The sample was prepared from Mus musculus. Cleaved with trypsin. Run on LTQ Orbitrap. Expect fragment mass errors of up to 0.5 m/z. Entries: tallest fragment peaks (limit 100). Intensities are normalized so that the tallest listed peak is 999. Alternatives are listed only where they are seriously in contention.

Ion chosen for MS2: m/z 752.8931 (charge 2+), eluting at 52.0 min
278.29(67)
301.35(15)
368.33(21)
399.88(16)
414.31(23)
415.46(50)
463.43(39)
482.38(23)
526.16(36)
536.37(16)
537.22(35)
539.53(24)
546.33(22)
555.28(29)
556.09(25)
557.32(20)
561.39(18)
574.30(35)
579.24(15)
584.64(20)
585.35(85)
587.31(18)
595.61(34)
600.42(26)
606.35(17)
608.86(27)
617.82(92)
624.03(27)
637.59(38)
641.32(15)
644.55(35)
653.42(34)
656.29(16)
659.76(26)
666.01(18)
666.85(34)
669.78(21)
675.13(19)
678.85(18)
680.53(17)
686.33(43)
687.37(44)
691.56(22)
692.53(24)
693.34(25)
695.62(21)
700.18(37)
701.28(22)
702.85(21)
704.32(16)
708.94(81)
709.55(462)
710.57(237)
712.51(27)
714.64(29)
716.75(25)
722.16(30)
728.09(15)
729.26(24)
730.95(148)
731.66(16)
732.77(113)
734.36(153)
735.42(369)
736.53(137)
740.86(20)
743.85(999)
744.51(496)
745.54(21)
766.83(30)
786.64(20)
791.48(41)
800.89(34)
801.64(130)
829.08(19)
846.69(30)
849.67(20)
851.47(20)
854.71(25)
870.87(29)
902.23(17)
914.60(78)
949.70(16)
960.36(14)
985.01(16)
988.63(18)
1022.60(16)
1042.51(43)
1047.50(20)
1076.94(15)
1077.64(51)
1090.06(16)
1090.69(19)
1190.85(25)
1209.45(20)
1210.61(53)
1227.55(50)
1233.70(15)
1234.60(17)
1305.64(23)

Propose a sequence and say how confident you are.
QADLYISEGLHPR(+6.02)
How sure: 99%

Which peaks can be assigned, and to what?
278.29: y2; 415.46: y3; 585.35: y5; 801.64: y7; 914.60: y8; 1077.64: y9; 1190.85: y10; 1305.64: y11; 791.48: b7; 1227.55: b11; 574.30: b5-17; 686.33: b6-18; 687.37: b6-17; 1210.61: b11-17; 743.85: prec-18^2+

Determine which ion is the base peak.
Identity of m/z 743.85: prec-18^2+ - the whole peptide after loss of water.